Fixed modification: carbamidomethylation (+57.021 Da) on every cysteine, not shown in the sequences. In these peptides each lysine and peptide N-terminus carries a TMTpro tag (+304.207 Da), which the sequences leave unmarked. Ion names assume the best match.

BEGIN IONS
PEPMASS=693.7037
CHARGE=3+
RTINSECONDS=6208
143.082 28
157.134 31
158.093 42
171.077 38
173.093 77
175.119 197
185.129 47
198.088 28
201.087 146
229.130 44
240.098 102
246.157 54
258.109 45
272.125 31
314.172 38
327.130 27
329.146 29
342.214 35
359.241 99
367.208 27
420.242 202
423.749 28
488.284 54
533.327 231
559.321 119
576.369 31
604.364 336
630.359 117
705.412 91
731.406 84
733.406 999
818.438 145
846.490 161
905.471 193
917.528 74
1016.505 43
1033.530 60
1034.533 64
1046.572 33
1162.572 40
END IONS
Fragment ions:
  143.08 int(AA)
  157.13 int(LA-28)
  158.09 y1-17
  173.09 int(TA)
  175.12 y1
  185.13 int(LA)
  201.09 int(AE)
  229.13 y2-17
  240.10 int(EQ-18)
  246.16 y2
  258.11 int(EQ)
  272.13 int(AAE)
  314.17 int(LAE)
  329.15 int(AEQ)
  342.21 y3-17
  359.24 y3
  420.24 b1
  488.28 y4
  533.33 b2
  559.32 y5
  576.37 a3
  604.36 b3
  630.36 y6
  705.41 a4
  731.41 y7
  733.41 b4
  818.44 y8
  846.49 b5
  905.47 y9
  917.53 b6
  1016.51 y10-17
  1033.53 y10
  1034.53 y10 M+1
  1046.57 b7
  1162.57 y11
Best candidate: DLAELAEQSSTAAELAR
How sure: near certain
PTMs: only the fixed ones
Calculated mass: 2078.0816 Da
Precursor mass error: +3.7 ppm
Share of listed intensity explained: 97%
Backbone bonds with an ion: 16 of 16
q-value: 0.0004
Neutral mass: 2078.089 Da

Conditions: The sample was obtained from Rattus norvegicus. Experimental condition: material: whole brain. The peptides come from proteins digested with trypsin. Peptides were fragmented with HCD and the spectra were recorded on Orbitrap Fusion.